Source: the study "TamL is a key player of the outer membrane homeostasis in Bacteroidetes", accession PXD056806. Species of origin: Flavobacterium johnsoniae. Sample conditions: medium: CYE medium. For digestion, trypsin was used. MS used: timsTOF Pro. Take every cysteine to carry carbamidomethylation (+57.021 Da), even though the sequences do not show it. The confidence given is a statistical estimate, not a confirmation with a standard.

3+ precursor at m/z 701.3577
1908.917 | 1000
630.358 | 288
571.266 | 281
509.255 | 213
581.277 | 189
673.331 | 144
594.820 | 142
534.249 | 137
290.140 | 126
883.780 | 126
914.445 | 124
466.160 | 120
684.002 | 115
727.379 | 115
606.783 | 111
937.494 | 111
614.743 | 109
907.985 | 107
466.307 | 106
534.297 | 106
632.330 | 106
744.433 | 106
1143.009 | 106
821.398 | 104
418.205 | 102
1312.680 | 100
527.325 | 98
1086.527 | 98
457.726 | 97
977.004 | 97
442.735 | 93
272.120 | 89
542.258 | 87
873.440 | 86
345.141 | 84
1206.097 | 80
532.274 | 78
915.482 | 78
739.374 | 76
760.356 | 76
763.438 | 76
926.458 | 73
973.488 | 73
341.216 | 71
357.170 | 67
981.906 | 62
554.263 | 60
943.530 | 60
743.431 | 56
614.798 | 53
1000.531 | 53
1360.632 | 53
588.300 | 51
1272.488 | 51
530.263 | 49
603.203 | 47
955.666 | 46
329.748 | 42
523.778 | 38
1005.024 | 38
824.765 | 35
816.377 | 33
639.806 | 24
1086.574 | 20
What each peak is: 418.205: y3; 554.263: b5; 594.820: y11++; 630.358: y5; 743.431: y6; 914.445: b9; 937.494: y18++; 943.530: y8; 977.004: y19-H2O++; 1000.531: y9
Sequence: MPPVEGFGVTSGAEIVLQDR
ID confidence: 90%
Also possible: none
Modified residues: none
Molecular formula: C92H148N24O30S
Precursor mass error: -0.1 ppm
Intensity explained: 16%